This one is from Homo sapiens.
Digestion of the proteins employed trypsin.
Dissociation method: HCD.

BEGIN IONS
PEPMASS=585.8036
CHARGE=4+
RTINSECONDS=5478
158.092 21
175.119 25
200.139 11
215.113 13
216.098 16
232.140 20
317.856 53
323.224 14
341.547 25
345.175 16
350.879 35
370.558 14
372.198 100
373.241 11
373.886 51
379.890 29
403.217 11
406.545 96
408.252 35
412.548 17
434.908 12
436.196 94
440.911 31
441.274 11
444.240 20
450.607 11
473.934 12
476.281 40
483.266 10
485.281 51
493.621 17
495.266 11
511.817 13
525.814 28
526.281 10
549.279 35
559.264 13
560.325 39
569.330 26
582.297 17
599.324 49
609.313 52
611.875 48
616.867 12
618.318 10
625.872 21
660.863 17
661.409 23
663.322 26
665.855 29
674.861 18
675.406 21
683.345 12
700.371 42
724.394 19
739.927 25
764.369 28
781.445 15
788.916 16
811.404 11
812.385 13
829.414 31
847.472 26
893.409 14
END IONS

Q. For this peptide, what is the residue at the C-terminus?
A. R = arginine.

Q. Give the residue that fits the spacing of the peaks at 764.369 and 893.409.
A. Spacing 129.040 -> glutamate (E), residue mass 129.043.

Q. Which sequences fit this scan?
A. [+304.2071]-RQRHS[+79.9663]VSIVETNLGM[+15.9949]GR
Estimated confidence: 95%

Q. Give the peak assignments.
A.
y1-NH3 158.092
y1 175.119
y2-NH3 215.113
y2 232.140
y4-CH4SO 372.198
b3++ 373.241
b7+++ 412.548
y4 436.196
b5-H3PO4++ 476.281
b9+++ 483.266
y5-CH4SO 485.281
b6-H3PO4++ 525.814
b10+++ 526.281
y5 549.279
b7-H3PO4++ 569.330
y6-CH4SO 599.324
b7-H2O++ 609.313
b7++ 618.318
b8-H3PO4++ 625.872
y6 663.322
b8-H2O++ 665.855
b8++ 674.861
b9-H3PO4++ 675.406
y7-CH4SO 700.371
b9++ 724.394
b10-H3PO4++ 739.927
y7 764.369
b10++ 788.916
y8-CH4SO 829.414
b12-H3PO4++ 847.472
y8 893.409